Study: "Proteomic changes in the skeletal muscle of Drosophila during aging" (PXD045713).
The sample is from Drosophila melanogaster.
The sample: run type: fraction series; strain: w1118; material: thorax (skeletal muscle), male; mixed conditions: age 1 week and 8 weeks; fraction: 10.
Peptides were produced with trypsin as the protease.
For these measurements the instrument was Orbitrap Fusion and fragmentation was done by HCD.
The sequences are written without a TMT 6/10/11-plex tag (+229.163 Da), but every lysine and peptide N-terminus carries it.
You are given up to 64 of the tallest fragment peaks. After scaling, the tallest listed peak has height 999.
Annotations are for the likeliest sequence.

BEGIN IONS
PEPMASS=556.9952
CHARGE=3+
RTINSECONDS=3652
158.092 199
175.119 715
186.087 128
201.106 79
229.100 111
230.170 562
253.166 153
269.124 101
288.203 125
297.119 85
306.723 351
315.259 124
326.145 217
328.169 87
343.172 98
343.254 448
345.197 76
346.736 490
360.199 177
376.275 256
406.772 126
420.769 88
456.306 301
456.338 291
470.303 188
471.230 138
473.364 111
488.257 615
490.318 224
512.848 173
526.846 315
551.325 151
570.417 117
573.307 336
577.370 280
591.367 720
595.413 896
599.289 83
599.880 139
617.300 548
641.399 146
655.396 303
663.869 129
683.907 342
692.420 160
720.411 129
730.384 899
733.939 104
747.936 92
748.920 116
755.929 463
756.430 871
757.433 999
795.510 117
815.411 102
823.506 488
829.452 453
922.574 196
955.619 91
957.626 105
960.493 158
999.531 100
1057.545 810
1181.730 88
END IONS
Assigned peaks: y1-NH3 at 158.092; y1 at 175.119; internal QG at 186.087; internal PM-CO at 201.106; internal PM at 229.100; cleaved tag at 230.170; b3++ at 306.723; a1 at 315.259; internal PMV at 328.169; y3-NH3 at 343.172; b1 at 343.254; b4-NH3++ at 346.736; y3 at 360.199; b5++ at 420.769; b2 at 456.338; b6++ at 470.303; y4-NH3 at 471.230; y4 at 488.257; b7++ at 526.846; p-NH3+++ at 551.325; b8++ at 591.367; b3-NH3 at 595.413; y5-H2O at 599.289; y5 at 617.300; b9++ at 655.396; y11++ at 663.869; b10++ at 683.907; y6 at 730.384; b11++ at 747.936; b5-NH3 at 823.506; y7 at 829.452; b6-NH3 at 922.574; y8 at 960.493; y9 at 1057.545; b8 at 1181.730
Possible identities:
1) LIRPMVLEQGQR (confidence 99%)
Theoretical neutral mass: 1667.9708 Da
Share of listed intensity explained: 65%
Backbone bonds with an ion: 11 of 11
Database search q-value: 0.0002